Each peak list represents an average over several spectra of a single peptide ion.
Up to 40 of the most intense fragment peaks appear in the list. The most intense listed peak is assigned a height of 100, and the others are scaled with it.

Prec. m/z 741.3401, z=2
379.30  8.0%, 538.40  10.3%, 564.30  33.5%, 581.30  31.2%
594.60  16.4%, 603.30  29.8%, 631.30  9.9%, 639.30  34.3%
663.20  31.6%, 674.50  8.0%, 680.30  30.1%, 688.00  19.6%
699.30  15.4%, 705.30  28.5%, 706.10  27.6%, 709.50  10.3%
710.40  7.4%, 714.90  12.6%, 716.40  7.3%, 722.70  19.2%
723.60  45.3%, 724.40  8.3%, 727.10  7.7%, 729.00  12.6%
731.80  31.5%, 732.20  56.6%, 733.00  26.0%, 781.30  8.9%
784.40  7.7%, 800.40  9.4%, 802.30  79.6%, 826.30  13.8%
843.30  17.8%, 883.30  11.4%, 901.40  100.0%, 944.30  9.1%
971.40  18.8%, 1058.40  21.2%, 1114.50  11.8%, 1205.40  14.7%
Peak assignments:
538.40  y4
639.30  y5 +T
802.30  y6 +Y
901.40  y7 +V
1114.50  y9 +NV
631.30  y10 2+ +F
581.30  b5
680.30  b6 +V
843.30  b7 +Y
944.30  b8 +T
784.40  y6-H2O
883.30  y7-H2O
564.30  b5-NH3
826.30  b7-NH3
732.20  p-H2O 2+
Sequence: GYFNVVYTM(ox)TDR (almost certain)
Modifications: oxidation on M9 | Species: Schizosaccharomyces pombe | Order not fixed by the main ion series: G1-Y2, N4-V5, M9-R12

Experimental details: The sample material stems from Schizosaccharomyces pombe. Fragmentation was carried out by CID. Low-resolution MS/MS; allow 0.5 m/z on fragment masses.